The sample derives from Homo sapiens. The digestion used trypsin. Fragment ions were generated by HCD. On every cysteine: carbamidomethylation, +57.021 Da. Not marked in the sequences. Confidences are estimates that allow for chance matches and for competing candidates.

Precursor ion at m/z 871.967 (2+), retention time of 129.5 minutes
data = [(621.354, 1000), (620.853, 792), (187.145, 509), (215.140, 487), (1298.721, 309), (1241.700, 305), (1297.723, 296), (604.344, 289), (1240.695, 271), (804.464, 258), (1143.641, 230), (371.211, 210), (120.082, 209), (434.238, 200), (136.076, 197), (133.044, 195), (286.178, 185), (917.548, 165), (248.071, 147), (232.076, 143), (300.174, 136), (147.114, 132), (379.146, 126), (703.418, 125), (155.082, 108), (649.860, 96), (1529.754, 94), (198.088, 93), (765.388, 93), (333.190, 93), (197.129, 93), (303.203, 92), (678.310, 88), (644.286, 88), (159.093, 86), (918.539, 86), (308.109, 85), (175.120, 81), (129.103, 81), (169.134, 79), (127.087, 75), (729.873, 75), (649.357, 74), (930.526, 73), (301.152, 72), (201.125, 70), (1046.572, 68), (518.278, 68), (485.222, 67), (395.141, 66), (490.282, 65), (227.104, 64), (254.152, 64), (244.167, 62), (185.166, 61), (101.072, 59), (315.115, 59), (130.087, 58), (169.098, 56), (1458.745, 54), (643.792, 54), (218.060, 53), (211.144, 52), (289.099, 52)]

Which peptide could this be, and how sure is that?
TIACGPPQ[+0.9840]LTVGLTASR
Assignment confidence: 0.99
Other possibilities: none found

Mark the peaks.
{"127.09": "internal GP-CO", "133.04": "immonium C(cam)", "155.08": "internal GP", "175.12": "y1", "187.15": "a2", "197.13": "b2-H2O", "201.13": "internal TV", "215.14": "b2", "218.06": "internal CG", "227.10": "internal PQ[+0.9840]", "232.08": "internal AC", "286.18": "b3", "289.10": "internal ACG", "315.12": "internal CGP", "333.19": "y3", "434.24": "y4", "485.22": "b5-H2O", "604.34": "y6", "620.85": "y12 2+", "621.35": "y12 2+ iso1", "649.36": "y13 2+", "649.86": "y13 2+ iso1", "703.42": "y7", "804.46": "y8", "917.55": "y9", "1143.64": "y11", "1240.70": "y12", "1241.70": "y12 iso1", "1297.72": "y13", "1298.72": "y13 iso1"}

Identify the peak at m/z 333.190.
Peak at m/z 333.190, assigned y3: the last 3 residues (ASR), charge 1+.